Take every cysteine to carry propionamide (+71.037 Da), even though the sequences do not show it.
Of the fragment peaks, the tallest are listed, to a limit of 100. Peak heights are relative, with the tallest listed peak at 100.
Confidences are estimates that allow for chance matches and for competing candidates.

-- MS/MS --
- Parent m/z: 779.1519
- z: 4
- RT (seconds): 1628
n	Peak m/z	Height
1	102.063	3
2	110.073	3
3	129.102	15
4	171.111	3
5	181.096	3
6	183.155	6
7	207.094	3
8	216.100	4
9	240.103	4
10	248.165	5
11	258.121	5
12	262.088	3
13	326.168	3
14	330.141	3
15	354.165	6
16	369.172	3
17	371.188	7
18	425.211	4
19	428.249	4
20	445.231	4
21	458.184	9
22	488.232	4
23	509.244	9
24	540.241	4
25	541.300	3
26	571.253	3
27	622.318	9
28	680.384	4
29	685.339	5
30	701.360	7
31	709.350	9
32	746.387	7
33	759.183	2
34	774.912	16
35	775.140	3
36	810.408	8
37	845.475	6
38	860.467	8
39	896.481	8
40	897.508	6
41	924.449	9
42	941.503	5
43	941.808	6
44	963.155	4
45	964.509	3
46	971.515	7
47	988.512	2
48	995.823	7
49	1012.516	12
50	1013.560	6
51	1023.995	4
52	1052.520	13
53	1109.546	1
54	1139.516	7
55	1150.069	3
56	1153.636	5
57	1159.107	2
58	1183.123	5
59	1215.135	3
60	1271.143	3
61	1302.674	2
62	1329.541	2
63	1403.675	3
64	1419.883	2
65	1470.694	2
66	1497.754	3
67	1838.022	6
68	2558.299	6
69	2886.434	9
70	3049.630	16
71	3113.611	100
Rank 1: KVAEQELVDASERVGLLHSQNTSLM[+15.9949]NTK (0.99)
PTMs: oxidation on M25
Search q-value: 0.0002
Residues whose order the peaks leave open: A3-E4, L7-V8, A10-L17, M25-N26, T27-K28
Peak assignments: 110.073 imm. H | 129.102 y1-H2O | 248.165 y2 | 330.141 int(SQN) | 428.249 b4 | 509.244 y4 | 622.318 y5 | 685.339 b6 | 701.360 y19^3 | 709.350 y6 | 810.408 y7 | 897.508 b8 | 924.449 y8 | 988.512 y9-CH4SO | 995.823 y27^3 | 1012.516 b9 | 1052.520 y9 | 1139.516 y10 | 1150.069 y21-NH3^2 | 1183.123 y22-CH4SO^2 | 1215.135 y22^2 | 1271.143 y23-NH3^2 | 1838.022 b17 | 2558.299 y23 | 2886.434 y26 | 3113.611 precursor

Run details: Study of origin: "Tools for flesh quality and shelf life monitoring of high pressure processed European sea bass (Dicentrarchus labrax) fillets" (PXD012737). Sample organism: Dicentrarchus labrax. Sample details: run type: pooled QC. Digestion: trypsin. Tandem mass spectra were obtained on TripleTOF 5600.